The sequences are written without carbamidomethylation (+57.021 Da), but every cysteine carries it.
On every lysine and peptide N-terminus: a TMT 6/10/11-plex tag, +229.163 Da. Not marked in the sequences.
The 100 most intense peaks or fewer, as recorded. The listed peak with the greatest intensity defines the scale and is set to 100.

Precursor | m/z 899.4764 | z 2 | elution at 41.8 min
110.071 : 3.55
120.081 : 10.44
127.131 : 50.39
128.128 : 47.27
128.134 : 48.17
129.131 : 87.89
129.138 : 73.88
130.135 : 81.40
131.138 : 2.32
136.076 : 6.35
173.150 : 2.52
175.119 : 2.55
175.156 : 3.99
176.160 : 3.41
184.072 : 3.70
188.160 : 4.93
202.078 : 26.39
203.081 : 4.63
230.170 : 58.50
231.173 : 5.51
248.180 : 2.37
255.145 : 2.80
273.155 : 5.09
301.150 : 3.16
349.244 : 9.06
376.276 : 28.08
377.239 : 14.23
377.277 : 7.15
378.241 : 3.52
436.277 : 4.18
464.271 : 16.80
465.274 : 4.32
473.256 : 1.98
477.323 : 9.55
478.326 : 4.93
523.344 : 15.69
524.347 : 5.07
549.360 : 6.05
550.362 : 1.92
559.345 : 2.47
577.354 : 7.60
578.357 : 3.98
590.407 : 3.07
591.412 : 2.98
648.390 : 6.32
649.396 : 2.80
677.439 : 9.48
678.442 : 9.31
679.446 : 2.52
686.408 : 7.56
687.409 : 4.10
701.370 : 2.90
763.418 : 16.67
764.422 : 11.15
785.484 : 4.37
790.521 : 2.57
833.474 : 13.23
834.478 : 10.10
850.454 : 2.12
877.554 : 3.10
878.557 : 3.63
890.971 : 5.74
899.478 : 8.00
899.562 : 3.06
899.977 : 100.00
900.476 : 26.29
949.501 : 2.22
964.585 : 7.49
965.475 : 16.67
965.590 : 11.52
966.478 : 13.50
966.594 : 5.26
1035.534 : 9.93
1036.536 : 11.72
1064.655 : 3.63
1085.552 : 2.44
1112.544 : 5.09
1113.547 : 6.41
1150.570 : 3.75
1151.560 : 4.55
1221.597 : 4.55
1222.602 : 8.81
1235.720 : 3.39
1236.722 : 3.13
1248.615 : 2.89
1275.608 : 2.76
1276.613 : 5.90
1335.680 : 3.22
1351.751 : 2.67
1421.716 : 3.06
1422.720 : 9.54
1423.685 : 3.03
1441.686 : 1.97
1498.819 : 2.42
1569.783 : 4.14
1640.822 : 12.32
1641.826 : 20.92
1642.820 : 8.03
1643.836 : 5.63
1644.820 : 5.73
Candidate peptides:
- FSIADSDFYFK (confidence 99%)
Chemical formula: C81[13C]8H126N14[15N]2O23 | Calculated monoisotopic mass: 1796.9391 Da | Mass error: -0.5 ppm | Bond coverage: 10 of 10 | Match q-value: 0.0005 | Neutral mass: 1796.938 Da
Annotation:
- immonium F, 120.081
- reporter ion, 127.131
- reporter ion, 128.128
- reporter ion, 128.134
- reporter ion, 129.131
- reporter ion, 129.138
- reporter ion, 130.135
- reporter ion, 131.138
- immonium Y, 136.076
- whole tag, 230.170
- whole tag M+1, 231.173
- a1, 349.244
- y1, 376.276
- b1, 377.239
- y1 M+1, 377.277
- b1 M+1, 378.241
- a2, 436.277
- b2, 464.271
- b2 M+1, 465.274
- y2, 523.344
- y2 M+1, 524.347
- a3, 549.360
- a3 M+1, 550.362
- b3-H2O, 559.345
- b3, 577.354
- b3 M+1, 578.357
- b4, 648.390
- b4 M+1, 649.396
- y3, 686.408
- y3 M+1, 687.409
- b5, 763.418
- b5 M+1, 764.422
- y4, 833.474
- y4 M+1, 834.478
- b6, 850.454
- precursor-NH3^2, 890.971
- precursor^2, 899.478
- b7, 965.475
- b7 M+1, 966.478
- y6, 1035.534
- y6 M+1, 1036.536
- b8, 1112.544
- b8 M+1, 1113.547
- y7, 1150.570
- y8, 1221.597
- b9, 1275.608
- y10, 1421.716

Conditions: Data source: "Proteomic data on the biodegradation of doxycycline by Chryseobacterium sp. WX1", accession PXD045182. The material is from Chryseobacterium sp. P567. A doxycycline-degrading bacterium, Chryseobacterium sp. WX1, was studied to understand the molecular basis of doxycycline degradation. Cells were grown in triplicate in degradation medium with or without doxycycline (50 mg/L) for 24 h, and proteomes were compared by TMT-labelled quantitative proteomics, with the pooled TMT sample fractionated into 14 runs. The sample: strain: WX1; material: cells; time: 24 h; medium: doxycycline degradation medium. Protease for the digest: trypsin. The spectra come from Orbitrap Exploris 480, and fragmentation was by HCD.